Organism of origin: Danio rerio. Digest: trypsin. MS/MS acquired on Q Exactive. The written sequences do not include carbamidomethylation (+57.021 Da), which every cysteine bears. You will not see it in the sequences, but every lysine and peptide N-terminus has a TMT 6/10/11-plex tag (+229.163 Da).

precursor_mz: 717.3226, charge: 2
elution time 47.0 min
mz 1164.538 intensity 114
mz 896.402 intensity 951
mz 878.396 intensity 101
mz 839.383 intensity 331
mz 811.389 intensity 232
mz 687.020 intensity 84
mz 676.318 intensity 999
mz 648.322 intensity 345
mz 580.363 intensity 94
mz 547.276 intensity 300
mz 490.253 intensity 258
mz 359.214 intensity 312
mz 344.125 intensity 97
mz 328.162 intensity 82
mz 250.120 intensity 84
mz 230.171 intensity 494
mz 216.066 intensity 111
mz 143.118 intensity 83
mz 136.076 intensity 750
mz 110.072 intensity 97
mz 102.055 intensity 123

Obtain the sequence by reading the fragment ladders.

A precursor at m/z 717.3226 with charge 2+ means a neutral mass of 1432.631 Da.

b series, reading in from the N-terminus, initial value a proton (1.007):
b1 359.214: +358.207 = E with the terminal +229.16
b2 490.253: +131.039 = M
b3 547.276: +57.023 = G
b4 676.318: +129.042 = E
b5 839.383: +163.065 = Y
b6 896.402: +57.019 = G
From the last b ion up to MH+ less water: 519.23 = residues not identified by this step

These singly charged ions give only part of the sequence: EMGEYG<519.23>.

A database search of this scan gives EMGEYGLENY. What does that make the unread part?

LENY weighs 519.233, for the gap of 519.23.
Whole peptide: calculated 1432.638 Da, measured 1432.631.

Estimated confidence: 99%
Labelled peaks: b1 (359.21) | b2 (490.25) | b3 (547.28) | b4 (676.32) | b5 (839.38) | b6 (896.40) | b6-18 (878.40) | a4 (648.32) | a5 (811.39) | imm(E) (102.06) | imm(Y) (136.08) | tag ion (230.17)